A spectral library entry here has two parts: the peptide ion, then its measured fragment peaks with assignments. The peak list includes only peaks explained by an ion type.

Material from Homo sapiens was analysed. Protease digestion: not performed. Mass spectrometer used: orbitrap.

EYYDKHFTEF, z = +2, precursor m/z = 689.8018
<pre>
- 102.055 (11) <a1>
- 110.071 (11) <imm. H>
- 120.081 (56) <imm. F>
- 136.076 (95) <imm. Y>
- 166.086 (25) <y1>
- 203.102 (13) <int. TE-CO>
- 213.087 (4) <int. TE-H2O>
- 231.098 (15) <int. TE>
- 265.118 (100) <a2>
- 275.102 (9) <b2-H2O>
- 277.118 (42) <y2-H2O>
- 279.097 (7) <int. YD>
- 285.134 (17) <int. HF>
- 293.113 (17) <b2>
- 396.179 (4) <y3>
- 413.229 (4) <int. KHF>
- 438.167 (4) <b3-H2O>
- 514.278 (6) <int. KHFT>
- 515.225 (4) <int. HFTE>
- 528.257 (7) <int. DKHF>
- 662.290 (5) <y5-H2O>
- 680.304 (13) <y5>
- 808.395 (17) <y6>
- 818.346 (35) <b6-H2O>
- 905.409 (4) <y7-H2O>
- 923.420 (18) <y7>
- 955.435 (7) <a7>
- 965.413 (17) <b7-H2O>
- 983.427 (6) <b7>
- 1066.451 (23) <b8-H2O>
- 1068.483 (4) <y8-H2O>
- 1084.468 (12) <b8>
- 1086.489 (42) <y8>
- 1195.500 (23) <b9-H2O>
- 1213.524 (8) <b9>
- 1378.595 (27) <p>
</pre>
Conf.: confident

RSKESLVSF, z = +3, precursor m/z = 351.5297
<pre>
- 84.082 (1) <imm. K-NH3>
- 86.097 (23) <imm. L/I>
- 120.081 (100) <imm. F>
- 166.086 (40) <y1>
- 173.129 (2) <int. SL-CO>
- 201.123 (1) <int. SL>
- 235.109 (2) <y2-H2O>
- 253.118 (7) <y2>
- 294.660 (2) <b5²⁺>
- 342.195 (3) <b6-H2O²⁺>
- 372.238 (1) <b3>
- 501.277 (5) <b4>
- 560.318 (1) <a5>
- 570.301 (3) <b5-H2O>
- 588.309 (5) <b5>
- 673.403 (24) <a6>
- 701.393 (3) <b6>
- 1052.578 (10) <p>
</pre>
Conf.: confident

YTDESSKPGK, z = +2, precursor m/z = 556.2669
<pre>
- 84.045 (2) <imm. E-H2O>
- 84.081 (14) <imm. K-NH3>
- 129.102 (37) <y1-H2O>
- 136.076 (100) <imm. Y>
- 147.113 (3) <y1>
- 189.087 (2) <int. TD-CO>
- 199.071 (3) <int. TD-H2O>
- 204.135 (4) <y2>
- 216.134 (13) <int. SK>
- 217.081 (14) <int. TD>
- 237.123 (58) <a2>
- 245.076 (8) <int. DE>
- 247.109 (7) <b2-H2O>
- 265.117 (21) <b2>
- 301.186 (43) <y3>
- 303.166 (7) <int. SSK>
- 357.690 (2) <y7-H2O²⁺>
- 362.135 (4) <b3-H2O>
- 380.143 (5) <b3>
- 419.138 (2) <int. DESS>
- 424.211 (2) <y8²⁺>
- 429.285 (4) <y4>
- 516.315 (10) <y5>
- 603.345 (25) <y6>
- 714.371 (4) <y7-H2O>
- 732.387 (23) <y7>
- 829.400 (3) <y8-H2O>
- 847.414 (67) <y8>
- 948.465 (49) <y9>
</pre>
Conf.: confident